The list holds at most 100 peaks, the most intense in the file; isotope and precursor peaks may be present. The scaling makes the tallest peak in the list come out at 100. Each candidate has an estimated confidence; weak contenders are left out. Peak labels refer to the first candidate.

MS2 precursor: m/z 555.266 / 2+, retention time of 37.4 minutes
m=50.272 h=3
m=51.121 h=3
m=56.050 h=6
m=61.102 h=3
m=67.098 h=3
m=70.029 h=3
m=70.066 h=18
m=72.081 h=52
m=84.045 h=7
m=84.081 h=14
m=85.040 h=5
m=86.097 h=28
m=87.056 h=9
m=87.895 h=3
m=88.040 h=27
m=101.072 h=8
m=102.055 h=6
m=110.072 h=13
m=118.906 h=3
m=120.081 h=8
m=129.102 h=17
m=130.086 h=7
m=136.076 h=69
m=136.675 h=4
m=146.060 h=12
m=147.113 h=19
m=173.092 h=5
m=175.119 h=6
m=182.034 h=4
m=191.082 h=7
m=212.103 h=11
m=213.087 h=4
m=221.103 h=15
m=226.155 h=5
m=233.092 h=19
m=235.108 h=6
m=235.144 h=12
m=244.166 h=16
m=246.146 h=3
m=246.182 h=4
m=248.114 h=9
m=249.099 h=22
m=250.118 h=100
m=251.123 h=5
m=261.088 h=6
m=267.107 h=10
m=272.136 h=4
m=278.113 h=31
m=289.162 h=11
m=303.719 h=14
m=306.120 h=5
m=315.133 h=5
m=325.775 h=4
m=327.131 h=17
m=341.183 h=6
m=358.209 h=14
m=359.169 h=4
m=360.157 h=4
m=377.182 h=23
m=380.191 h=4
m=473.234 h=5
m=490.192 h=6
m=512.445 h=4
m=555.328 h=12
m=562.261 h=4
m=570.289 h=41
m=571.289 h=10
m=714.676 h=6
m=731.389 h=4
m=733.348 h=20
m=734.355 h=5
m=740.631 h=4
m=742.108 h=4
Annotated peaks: {"147.113": "y1+ +K", "244.166": "y2+ +P", "358.209": "y3+ +N", "473.234": "y4+ +D", "570.289": "y5+ +P", "733.348": "y6+ +Y", "278.113": "b2+ +NY", "377.182": "b3+ +V", "129.102": "y1-H2O+", "130.086": "y1-NH3+", "226.155": "y2-H2O+", "341.183": "y3-NH3+", "261.088": "b2-NH3+", "359.169": "b3-H2O+", "360.157": "b3-NH3+", "87.056": "a1+", "250.118": "a2+", "212.103": "NP internal", "213.087": "PD internal", "327.131": "PDN internal", "490.192": "YPDN internal", "70.066": "immonium P", "72.081": "immonium V", "84.081": "immonium K-NH3", "88.040": "immonium D", "136.076": "immonium Y", "251.123": "a2+ M+1", "571.289": "y5+ M+1", "734.355": "y6+ M+1"}
Peptide: NYVYPDNPK
Probability: 99%
Other candidates: none found
Mods: none | Formula: C51H72N12O16 | Calculated mass: 1108.5189 Da | Backbone bonds with an ion: 7 of 8 | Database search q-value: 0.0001 | Source protein: Aspartyl/glutamyl-tRNA(Asn/Gln) amidotransferase subunit B (gatB, A0ABN9YS00) | Organism: Fructobacillus tropaeoli | Precursor neutral mass: 1108.517 Da

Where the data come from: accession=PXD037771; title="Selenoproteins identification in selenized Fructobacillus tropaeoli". The sample under study is from Fructobacillus tropaeoli. Sample conditions: strain: CRL 2034; material: cell-free extract; medium: MRSf; time: 24 h growth; extract: size-exclusion chromatography selenium peak fraction, trypsin digest. The peptides result from digestion with trypsin. How were the spectra acquired? On Q Exactive HF, using HCD.